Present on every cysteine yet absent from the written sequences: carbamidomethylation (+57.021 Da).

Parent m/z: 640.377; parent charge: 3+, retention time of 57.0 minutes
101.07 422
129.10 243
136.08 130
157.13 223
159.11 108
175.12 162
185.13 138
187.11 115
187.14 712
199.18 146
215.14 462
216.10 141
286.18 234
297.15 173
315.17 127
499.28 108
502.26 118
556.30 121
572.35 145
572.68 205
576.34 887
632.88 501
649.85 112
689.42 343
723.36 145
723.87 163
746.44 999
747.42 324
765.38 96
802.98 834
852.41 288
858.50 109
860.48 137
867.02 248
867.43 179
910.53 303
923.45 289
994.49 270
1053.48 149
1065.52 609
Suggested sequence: VSQLNLLPQGKPEALRR (0.99)
Modified residues: none
Elemental formula: C84H147N27O24
Calculated mass: 1918.1112 Da
Intensity explained: 52%
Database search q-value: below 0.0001
Residues the ladder does not order: P8-R16
Annotation:
m/z 101.07: imm Q
m/z 157.13: AL-CO internal
m/z 159.11: a2
m/z 175.12: y1
m/z 185.13: AL internal
m/z 187.11: b2
m/z 216.10: SQ internal
m/z 297.15: b3-H2O
m/z 315.17: b3
m/z 576.34: y10²⁺
m/z 632.88: y11²⁺
m/z 689.42: y12²⁺
m/z 746.44: y13²⁺
m/z 802.98: y14²⁺
m/z 858.50: y15-NH3²⁺
m/z 867.02: y15²⁺
m/z 910.53: y16²⁺
Another precursor seems to contribute: TLAAASSLGMTEK, 2+, precursor 640.33. Ions: b2 215.14, b3 286.18, y7 765.38, y8 852.41, y9 923.45, y10 994.49, y11 1065.52

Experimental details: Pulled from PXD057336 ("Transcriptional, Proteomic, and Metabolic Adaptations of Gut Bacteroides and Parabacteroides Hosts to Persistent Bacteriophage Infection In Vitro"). Cleaved with trypsin. Spectra from Orbitrap Exploris 480, fragmentation method HCD.